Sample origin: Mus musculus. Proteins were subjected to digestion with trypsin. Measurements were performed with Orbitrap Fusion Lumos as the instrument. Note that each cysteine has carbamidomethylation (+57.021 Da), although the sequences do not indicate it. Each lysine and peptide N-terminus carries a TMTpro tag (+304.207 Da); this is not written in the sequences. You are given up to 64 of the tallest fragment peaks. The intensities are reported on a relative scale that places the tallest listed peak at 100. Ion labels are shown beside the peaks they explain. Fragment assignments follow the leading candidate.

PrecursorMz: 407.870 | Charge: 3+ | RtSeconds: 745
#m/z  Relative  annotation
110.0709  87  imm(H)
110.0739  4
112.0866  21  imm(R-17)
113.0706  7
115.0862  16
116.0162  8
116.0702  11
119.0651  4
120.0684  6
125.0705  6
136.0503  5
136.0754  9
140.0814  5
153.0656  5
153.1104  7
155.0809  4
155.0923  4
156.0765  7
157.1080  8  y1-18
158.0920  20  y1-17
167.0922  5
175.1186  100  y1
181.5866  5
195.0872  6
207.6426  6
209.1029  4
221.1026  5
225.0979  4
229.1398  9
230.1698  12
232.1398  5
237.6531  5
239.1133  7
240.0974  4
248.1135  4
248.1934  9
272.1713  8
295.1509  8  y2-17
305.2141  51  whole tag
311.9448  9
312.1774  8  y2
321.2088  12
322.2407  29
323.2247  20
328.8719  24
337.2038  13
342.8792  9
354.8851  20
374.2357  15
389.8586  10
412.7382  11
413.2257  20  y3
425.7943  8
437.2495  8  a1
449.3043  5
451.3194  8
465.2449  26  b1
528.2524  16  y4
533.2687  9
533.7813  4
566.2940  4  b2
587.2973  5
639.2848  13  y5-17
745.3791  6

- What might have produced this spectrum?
  CTQDTHR [confident, 99%]